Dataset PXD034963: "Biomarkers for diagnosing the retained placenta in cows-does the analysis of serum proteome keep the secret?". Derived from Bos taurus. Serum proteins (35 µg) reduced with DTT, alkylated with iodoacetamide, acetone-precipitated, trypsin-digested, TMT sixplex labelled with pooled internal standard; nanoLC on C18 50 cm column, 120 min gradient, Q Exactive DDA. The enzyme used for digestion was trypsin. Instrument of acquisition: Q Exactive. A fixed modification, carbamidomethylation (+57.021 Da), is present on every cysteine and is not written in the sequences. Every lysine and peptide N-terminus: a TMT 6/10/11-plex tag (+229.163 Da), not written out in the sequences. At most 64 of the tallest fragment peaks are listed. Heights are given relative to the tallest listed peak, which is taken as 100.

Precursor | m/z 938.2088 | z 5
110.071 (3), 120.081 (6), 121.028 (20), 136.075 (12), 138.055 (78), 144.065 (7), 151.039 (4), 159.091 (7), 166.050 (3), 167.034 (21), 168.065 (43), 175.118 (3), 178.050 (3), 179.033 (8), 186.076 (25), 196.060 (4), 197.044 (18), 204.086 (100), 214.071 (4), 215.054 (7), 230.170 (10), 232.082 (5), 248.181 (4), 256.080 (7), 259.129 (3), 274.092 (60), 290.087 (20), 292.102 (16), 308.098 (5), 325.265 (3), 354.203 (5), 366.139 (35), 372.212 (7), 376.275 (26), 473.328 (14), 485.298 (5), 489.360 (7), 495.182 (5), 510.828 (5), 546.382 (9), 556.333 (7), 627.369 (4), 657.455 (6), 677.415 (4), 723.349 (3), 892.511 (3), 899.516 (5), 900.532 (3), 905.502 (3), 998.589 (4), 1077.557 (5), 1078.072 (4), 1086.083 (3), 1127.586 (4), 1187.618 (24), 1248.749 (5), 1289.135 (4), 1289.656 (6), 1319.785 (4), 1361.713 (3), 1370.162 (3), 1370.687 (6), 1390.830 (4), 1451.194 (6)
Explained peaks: oxonium HexNAc at 204.086, oxonium HexNAc fragment at 138.055, oxonium HexNAc-2H2O at 168.065, oxonium HexHexNAc at 366.139, y1 at 376.275, oxonium HexNAc-H2O at 186.076, Y1 2+ at 1187.618, imm. Y at 136.075, tag ion at 230.170, y3 at 546.382, y2 at 489.360, oxonium HexNAc fragment at 144.065, Y4 2+ at 1451.194, y4 at 677.415, y6 at 892.511, Y0 2+ at 1086.083, b4 at 723.349
Suggested sequence: SNYELNDTLSQMGIK with an N-glycan of about 2515 Da, composition not settled, taking the precursor as the M+1 isotope peak
Certainty: high
Measured neutral mass: 4686.008 Da